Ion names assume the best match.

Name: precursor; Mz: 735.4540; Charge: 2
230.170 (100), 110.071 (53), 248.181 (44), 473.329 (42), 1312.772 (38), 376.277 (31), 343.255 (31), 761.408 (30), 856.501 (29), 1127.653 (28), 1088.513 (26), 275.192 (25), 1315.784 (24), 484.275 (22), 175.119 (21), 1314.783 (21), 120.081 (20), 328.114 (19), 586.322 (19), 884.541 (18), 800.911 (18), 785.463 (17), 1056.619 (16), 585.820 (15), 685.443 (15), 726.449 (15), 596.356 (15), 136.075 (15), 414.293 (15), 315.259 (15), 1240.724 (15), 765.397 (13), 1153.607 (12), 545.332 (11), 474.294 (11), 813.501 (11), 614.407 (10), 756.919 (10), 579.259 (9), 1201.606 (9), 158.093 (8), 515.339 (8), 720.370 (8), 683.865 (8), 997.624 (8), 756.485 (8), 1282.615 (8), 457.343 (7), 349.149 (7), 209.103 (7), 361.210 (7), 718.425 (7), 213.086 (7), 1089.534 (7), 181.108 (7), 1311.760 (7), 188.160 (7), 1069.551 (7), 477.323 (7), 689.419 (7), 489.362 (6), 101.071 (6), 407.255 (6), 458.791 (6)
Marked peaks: y1 +R (175.119), y8 (785.463), y9 +A (856.501), y11 +TV (1056.619), y12 +A (1127.653), b1 +[TMT6plex]-L (343.255), b2 +A (414.293), b3 +T (515.339), b4 +V (614.407), b5 +A (685.443), b6 +A (756.485), b7 +G (813.501), b8 +A (884.541), b9 +L (997.624), y1-NH3 (158.093), a1 (315.259), precursor-H2O^2 (726.449), imm. Q (101.071), cleaved tag (230.170)
Potential peptides: {"[TMT6plex]-LATVAAGALQGLR": 0.99}
Mods: a TMT 6/10/11-plex tag on the N-terminus | Elemental formula: C62[13C]4H117N18[15N]O18 | Theoretical neutral mass: 1468.8929 Da | Precursor mass error: +0.4 ppm | Bond coverage: 10 of 12 | Source protein: LRRCT domain-containing protein (LRG1, A0ABI8ARC5) | Location: 322-334 | Protein's organism: Felis catus | Precursor neutral mass: 1468.893 Da

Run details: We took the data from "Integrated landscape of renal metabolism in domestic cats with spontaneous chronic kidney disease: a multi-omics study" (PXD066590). Organism(s): Felis catus. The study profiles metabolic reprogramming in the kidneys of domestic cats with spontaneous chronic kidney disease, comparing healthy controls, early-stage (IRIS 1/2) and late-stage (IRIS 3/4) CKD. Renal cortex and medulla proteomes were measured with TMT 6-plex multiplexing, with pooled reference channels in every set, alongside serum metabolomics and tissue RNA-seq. Sample conditions: material: kidney medulla. The enzyme used for digestion was trypsin. MS used: Orbitrap Fusion Lumos.